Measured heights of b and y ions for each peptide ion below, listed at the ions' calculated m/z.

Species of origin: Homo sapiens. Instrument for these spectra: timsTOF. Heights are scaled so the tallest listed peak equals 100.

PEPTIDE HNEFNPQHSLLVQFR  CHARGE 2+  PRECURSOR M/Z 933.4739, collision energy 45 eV
• 252.11(63) "b(2)"
• 381.15(73) "b(3)"
• 528.22(56) "b(4)"
• 642.26(100) "b(5)"
• 739.32(83) "b(6)"
• 862.51(34) "y(7)"
• 1127.63(29) "y(9)"
• 1224.68(70) "y(10)"
• 1317.63(26) "b(11)"

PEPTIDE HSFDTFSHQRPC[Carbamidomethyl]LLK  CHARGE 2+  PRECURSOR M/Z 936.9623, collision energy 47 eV
• 372.17(84) "b(3)"
• 487.19(65) "b(4)"
• 588.24(100) "b(5)"
• 630.36(55) "y(5)"
• 786.47(34) "y(6)"
• 914.52(71) "y(7)"
• 959.40(63) "b(8)"
• 1386.73(59) "y(11)"

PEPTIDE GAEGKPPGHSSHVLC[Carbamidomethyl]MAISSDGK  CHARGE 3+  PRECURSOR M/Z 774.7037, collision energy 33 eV
• 406.19(50) "y(4)"
• 443.22(39) "b(5)"
• 459.73(60) "b(10)++"
• 493.23(45) "y(5)"
• 540.28(31) "b(6)"
• 606.31(58) "y(6)"
• 621.30(53) "b(13)++"
• 677.35(36) "y(7)"
• 677.85(76) "b(14)++"
• 940.44(90) "y(18)++"
• 958.96(59) "b(19)++"
• 968.42(41) "y(9)"
• 1033.00(51) "y(20)++"
• 1059.99(100) "b(21)++"
• 1081.50(27) "y(10)"
• 1142.53(28) "b(12)"

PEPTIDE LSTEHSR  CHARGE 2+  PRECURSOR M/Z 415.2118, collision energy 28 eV
• 262.15(58) "y(2)"
• 399.21(31) "y(3)"
• 528.25(92) "y(4)"
• 629.30(72) "y(5)"
• 716.33(100) "y(6)"

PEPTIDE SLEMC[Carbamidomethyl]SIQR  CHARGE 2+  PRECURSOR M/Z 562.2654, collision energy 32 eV
• 303.18(44) "y(2)"
• 330.17(26) "b(3)"
• 416.26(50) "y(3)"
• 503.29(100) "y(4)"
• 663.32(83) "y(5)"
• 794.36(42) "y(6)"
• 923.41(70) "y(7)"

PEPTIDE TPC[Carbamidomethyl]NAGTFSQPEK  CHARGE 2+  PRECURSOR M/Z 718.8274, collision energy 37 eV
• 199.11(40) "b(2)"
• 276.16(29) "y(2)"
• 359.14(18) "b(3)"
• 373.21(100) "y(3)"
• 473.18(44) "b(4)"
• 501.27(19) "y(4)"
• 544.22(58) "b(5)"
• 588.30(59) "y(5)"
• 601.24(14) "b(6)"
• 702.29(11) "b(7)"
• 735.37(43) "y(6)"
• 836.41(41) "y(7)"
• 849.36(15) "b(8)"
• 893.44(94) "y(8)"
• 936.39(25) "b(9)"
• 964.47(58) "y(9)"
• 1064.45(42) "b(10)"
• 1078.52(71) "y(10)"
• 1161.50(15) "b(11)"
• 1238.55(36) "y(11)"
• 1290.54(23) "b(12)"
• 1335.60(3) "y(12)"

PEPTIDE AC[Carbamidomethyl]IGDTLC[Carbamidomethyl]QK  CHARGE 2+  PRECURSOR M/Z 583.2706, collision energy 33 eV
• 232.08(64) "b(2)"
• 275.17(12) "y(2)"
• 345.16(65) "b(3)"
• 435.20(9) "y(3)"
• 517.21(18) "b(5)"
• 548.29(16) "y(4)"
• 618.26(27) "b(6)"
• 649.33(23) "y(5)"
• 731.34(19) "b(7)"
• 764.36(57) "y(6)"
• 821.38(67) "y(7)"
• 891.37(7) "b(8)"
• 934.47(100) "y(8)"

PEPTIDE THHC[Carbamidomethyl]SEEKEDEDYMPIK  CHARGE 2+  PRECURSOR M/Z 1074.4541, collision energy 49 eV
• 357.25(100) "y(3)"
• 488.29(91) "y(4)"
• 536.20(88) "b(4)"
• 651.35(16) "y(5)"
• 752.28(52) "b(6)"

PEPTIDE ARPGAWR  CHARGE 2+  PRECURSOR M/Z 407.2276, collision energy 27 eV
• 228.15(23) "b(2)"
• 361.20(16) "y(2)"
• 382.22(24) "b(4)"
• 432.24(23) "y(3)"
• 453.26(52) "b(5)"
• 489.26(30) "y(4)"
• 586.31(100) "y(5)"
• 639.34(22) "b(6)"